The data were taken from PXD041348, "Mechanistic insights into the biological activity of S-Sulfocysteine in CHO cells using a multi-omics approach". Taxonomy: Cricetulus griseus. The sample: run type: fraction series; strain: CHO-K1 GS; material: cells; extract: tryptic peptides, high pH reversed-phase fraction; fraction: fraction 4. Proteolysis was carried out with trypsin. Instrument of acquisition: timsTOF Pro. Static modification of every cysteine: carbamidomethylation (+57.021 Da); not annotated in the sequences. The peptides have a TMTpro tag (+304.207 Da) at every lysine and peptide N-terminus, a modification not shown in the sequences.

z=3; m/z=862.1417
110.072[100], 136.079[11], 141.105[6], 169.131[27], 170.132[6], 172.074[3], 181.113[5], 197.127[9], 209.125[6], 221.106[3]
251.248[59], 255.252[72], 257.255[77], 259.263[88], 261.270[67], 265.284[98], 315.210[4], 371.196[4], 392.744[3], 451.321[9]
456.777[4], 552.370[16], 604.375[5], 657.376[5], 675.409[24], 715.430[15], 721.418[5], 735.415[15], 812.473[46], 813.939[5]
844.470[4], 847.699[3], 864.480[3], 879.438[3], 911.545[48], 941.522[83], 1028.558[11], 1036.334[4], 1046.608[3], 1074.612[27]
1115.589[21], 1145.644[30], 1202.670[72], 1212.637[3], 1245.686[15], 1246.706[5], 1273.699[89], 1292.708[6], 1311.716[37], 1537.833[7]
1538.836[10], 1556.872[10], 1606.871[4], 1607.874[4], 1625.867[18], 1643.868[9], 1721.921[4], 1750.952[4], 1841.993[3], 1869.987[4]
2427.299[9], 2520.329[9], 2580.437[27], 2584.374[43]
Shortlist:
  LWAHVYAGAPVSSPEYTK | high, 99%
Elemental formula: C109[13C]14H184N24[15N]4O32 | Mass error: +1.9 ppm | Share of listed intensity explained: 51% | Backbone bonds with an ion: 15 of 17 | From protein: Ubiquitin-conjugating enzyme E2 K (Ube2k, G3IBF7) | Measured neutral mass: 2583.403 Da
Peak labels: 451.321 [y1 +K]; 552.370 [y2 +T]; 715.430 [y3 +Y]; 844.470 [y4 +E]; 941.522 [y5 +P]; 1028.558 [y6 +S]; 1115.589 [y7 +S]; 1311.716 [y9 +PV]; 604.375 [b2 +LW]; 675.409 [b3 +A]; 812.473 [b4 +H]; 911.545 [b5 +V]; 1074.612 [b6 +Y]; 1145.644 [b7 +A]; 1202.670 [b8 +G]; 1273.699 [b9 +A]; 735.415 [b11 2+ +PV]; 1556.872 [b12 +S]; 1643.868 [b13 +S]; 1869.987 [b15 +PE]; 1538.836 [b12-H2O]; 1625.867 [b13-H2O]; 1046.608 [a6]; 1841.993 [a15]; 1292.708 [precursor 2+]; 197.127 [internal PV]; 110.072 [imm(H)]